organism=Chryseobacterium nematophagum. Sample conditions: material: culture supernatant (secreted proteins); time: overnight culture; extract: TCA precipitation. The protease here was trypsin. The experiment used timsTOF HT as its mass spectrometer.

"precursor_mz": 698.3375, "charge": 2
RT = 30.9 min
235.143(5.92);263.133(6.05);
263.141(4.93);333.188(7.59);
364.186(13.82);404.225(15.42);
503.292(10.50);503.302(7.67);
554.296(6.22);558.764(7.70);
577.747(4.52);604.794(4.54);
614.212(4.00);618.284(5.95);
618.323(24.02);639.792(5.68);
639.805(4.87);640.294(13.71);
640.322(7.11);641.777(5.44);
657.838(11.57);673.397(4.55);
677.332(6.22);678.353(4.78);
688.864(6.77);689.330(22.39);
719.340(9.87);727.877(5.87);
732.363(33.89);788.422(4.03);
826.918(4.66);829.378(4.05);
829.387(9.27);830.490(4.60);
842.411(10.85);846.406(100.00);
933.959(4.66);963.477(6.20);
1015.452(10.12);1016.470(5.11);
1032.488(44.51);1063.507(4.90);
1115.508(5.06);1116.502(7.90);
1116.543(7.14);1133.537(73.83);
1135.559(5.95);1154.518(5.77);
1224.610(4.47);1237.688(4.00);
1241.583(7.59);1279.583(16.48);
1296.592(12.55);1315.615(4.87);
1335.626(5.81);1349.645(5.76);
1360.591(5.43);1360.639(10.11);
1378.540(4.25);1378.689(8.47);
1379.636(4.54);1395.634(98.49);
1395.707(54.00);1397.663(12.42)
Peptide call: VYTWNNDVASAR (almost certain, 99%)
Calculated mass: 1394.6579 Da
Error: +1.8 ppm
Bond coverage: 9 of 11
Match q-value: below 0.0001
Fragment assignments: 846.406 (y_8); 1133.537 (y_10); 1032.488 (y_9); 732.363 (y_7); 618.323 (y_6); 689.330 (parent-H2O(2+)); 1279.583 (y_11-NH3); 404.225 (y_4); 364.186 (b_3); 640.294 (y_11-NH3(2+)); 1296.592 (y_11); 503.292 (y_5); 1015.452 (y_9-NH3); 1116.502 (y_10-NH3); 558.764 (y_10-NH3(2+)); 333.188 (y_3); 235.143 (a_2); 639.792 (y_11-H2O(2+)); 1115.508 (y_10-H2O); 263.141 (b_2); 829.378 (y_8-NH3)